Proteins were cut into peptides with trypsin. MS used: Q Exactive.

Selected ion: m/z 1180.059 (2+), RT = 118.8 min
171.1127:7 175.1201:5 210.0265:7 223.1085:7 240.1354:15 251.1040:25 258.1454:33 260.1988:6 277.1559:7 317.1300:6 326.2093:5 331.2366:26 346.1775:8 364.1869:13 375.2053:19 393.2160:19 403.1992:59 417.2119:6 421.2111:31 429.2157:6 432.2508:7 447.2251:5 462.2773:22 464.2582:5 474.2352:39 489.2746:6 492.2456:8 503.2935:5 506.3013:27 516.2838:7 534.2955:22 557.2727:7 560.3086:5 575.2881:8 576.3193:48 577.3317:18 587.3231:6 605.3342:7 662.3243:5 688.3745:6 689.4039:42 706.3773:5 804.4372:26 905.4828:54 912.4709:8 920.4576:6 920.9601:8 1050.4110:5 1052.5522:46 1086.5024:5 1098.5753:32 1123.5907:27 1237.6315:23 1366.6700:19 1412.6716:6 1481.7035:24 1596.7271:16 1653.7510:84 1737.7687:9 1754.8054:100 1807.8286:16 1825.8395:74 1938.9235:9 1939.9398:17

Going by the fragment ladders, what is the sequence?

Precursor (2+) at m/z 1180.059: neutral mass 2358.103 Da.

From the C-terminus, the y series, with water plus one proton (19.018) as its origin:
y2 260.1988: +241.1810 = possibly K + L/I
y3 331.2366: +71.0378 = A
y4 462.2773: +131.0407 = M
y5 576.3193: +114.0420 = N
y6 689.4039: +113.0846 = L/I
y7 804.4372: +115.0333 = D
y8 905.4828: +101.0456 = T
y9 1052.5522: +147.0694 = F
y10 1123.5907: +71.0385 = A
y11 1237.6315: +114.0408 = N
y12 1366.6700: +129.0385 = E
y13 1481.7035: +115.0335 = D
y14 1596.7271: +115.0236 = D
y15 1653.7510: +57.0239 = G
y16 1754.8054: +101.0544 = T
y17 1825.8395: +71.0341 = A
y18 1938.9235: +113.0840 = L/I
The whole peptide (MH+) lies 420.19 above the last y ion, matching an unread stretch

b ladder as read from the N-terminus, with a proton (1.007) as the base:
b2 171.1127: +170.1054 = possibly A + V, or G + L/I
b3 258.1454: +87.0327 = S
b4 421.2111: +163.0657 = Y
b5 534.2955: +113.0844 = L/I
b6 605.3342: +71.0387 = A
b7 706.3773: +101.0431 = T

Reading, N- to C-terminus: (170.1054 Da)SYLATGDDENAFTDLNMA(241.1810 Da) (unresolved stretches are given as masses). Any L could be I.

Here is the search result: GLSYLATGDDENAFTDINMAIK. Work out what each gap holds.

GL weighs 170.106, for the gap of 170.1054.
IK weighs 241.179, for the gap of 241.1810.
Calculated mass 2358.105 Da; observed 2358.103 Da.

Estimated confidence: 99%
Assigned peaks: 260.1988 = y(2), 331.2366 = y(3), 462.2773 = y(4), 576.3193 = y(5), 689.4039 = y(6), 804.4372 = y(7), 905.4828 = y(8), 1052.5522 = y(9), 1123.5907 = y(10), 1237.6315 = y(11), 1366.6700 = y(12), 1481.7035 = y(13), 1596.7271 = y(14), 1653.7510 = y(15), 1754.8054 = y(16), 1825.8395 = y(17), 1938.9235 = y(18), 171.1127 = b(2), 258.1454 = b(3), 421.2111 = b(4), 534.2955 = b(5), 605.3342 = b(6), 706.3773 = b(7), 1737.7687 = y(16)-NH3, 1807.8286 = y(17)-H2O, 1086.5024 = y(20)-NH3++, 240.1354 = b(3)-H2O, 403.1992 = b(4)-H2O, 516.2838 = b(5)-H2O, 587.3231 = b(6)-H2O, 688.3745 = b(7)-H2O, 393.2160 = a(4), 506.3013 = a(5), 223.1085 = int(SY-CO), 251.1040 = int(SY), 277.1559 = int(YL), 317.1300 = int(NMA), 346.1775 = int(LSY-H2O), 364.1869 = int(LSY), 1939.9398 = y(18) 13C